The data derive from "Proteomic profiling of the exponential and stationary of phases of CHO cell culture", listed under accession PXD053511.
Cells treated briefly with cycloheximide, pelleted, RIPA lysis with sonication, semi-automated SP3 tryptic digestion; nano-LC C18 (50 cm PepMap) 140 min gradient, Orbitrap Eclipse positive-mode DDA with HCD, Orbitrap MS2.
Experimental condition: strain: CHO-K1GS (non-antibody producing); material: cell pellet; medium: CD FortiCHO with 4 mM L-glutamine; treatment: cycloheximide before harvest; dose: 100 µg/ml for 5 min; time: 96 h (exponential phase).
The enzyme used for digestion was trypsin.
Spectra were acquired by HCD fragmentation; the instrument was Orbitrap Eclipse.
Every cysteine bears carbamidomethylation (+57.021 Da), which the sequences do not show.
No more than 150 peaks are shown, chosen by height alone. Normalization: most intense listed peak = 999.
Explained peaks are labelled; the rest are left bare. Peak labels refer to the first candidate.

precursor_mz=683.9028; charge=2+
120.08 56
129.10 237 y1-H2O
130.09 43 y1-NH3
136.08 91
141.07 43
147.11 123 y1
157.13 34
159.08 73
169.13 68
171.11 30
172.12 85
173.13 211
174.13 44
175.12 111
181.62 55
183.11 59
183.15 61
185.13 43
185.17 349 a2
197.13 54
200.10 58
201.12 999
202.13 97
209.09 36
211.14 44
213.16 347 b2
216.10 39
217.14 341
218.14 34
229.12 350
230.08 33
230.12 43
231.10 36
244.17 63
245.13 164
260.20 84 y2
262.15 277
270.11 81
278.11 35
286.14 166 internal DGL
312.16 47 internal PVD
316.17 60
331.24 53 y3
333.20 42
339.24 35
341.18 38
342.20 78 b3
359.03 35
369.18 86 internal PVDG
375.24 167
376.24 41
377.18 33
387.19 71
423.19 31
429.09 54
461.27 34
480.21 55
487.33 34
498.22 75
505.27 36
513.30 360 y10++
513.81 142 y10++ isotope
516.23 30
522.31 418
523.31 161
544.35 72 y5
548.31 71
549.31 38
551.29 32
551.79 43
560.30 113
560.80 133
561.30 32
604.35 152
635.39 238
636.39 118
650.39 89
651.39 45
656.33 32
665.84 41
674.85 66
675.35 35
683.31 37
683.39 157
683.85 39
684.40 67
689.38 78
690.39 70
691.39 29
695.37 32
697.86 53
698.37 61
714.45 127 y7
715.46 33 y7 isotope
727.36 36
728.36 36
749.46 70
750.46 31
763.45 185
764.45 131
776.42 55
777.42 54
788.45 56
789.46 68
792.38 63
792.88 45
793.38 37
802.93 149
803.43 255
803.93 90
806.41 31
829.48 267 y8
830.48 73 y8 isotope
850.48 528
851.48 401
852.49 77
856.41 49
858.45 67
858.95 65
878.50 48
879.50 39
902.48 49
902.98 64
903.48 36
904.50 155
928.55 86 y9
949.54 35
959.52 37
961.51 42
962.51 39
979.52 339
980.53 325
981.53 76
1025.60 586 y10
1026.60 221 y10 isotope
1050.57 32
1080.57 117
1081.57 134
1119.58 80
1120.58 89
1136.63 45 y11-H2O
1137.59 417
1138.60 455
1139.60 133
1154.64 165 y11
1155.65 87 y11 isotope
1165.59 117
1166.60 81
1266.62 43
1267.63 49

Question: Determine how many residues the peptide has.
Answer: It has 13 residues.

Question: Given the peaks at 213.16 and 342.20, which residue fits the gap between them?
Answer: Here the gap is 129.04, a match for glutamate (E) with its residue mass of 129.04.

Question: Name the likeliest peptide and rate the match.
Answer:
1. IVEPVDGLNVALK | 99%

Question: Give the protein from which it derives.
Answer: Nuclear pore complex protein Nup214 (Nup214, A0A9J7JWP6), residues 80 to 92; number of other genes with the same peptide: 1.

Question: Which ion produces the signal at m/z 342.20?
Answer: The peak at m/z 342.20 is the ion b3, which here means the first 3 residues (IVE), charge 1+.

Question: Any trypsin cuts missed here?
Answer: None were missed.

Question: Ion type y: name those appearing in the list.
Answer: y1, y2, y3, y5, y7, y8, y9, y10 and y11.